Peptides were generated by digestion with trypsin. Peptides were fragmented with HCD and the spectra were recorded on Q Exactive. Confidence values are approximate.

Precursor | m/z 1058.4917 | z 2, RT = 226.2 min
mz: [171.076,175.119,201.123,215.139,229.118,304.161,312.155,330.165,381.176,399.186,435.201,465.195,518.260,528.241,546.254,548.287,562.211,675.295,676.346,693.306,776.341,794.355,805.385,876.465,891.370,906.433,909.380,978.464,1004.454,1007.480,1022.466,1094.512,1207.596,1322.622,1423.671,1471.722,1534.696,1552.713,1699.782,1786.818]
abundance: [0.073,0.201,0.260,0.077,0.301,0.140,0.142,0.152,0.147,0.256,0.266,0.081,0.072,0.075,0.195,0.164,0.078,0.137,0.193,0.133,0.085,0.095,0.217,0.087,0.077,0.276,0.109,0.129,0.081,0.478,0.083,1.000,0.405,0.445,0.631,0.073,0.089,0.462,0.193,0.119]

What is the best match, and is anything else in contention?
DLTSFETDLSTTEQLMER (near certain)

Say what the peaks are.
y(9) at 1094.512; y(12) at 1423.671; y(8) at 1007.480; y(13) at 1552.713; y(11) at 1322.622; y(10) at 1207.596; b(2) at 229.118; y(7) at 906.433; y(3) at 435.201; a(2) at 201.123; b(4)-H2O at 399.186; y(6) at 805.385; y(1) at 175.119; b(5)-H2O at 546.254; y(14) at 1699.782; y(5) at 676.346; y(4) at 548.287; b(3) at 330.165; b(3)-H2O at 312.155; y(2) at 304.161; b(6)-H2O at 675.295; b(6) at 693.306; y(15) at 1786.818; b(8) at 909.380; b(7) at 794.355; y(13)-H2O at 1534.696; b(7)-H2O at 776.341; b(9) at 1022.466; int(TSFE) at 465.195; b(9)-H2O at 1004.454; b(8)-H2O at 891.370; int(LT) at 215.139

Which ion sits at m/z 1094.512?
The peak at m/z 1094.512 is y(9): the last 9 residues (STTEQLMER), charge 1+.

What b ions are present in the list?
b2, b3, b6, b7, b8 and b9.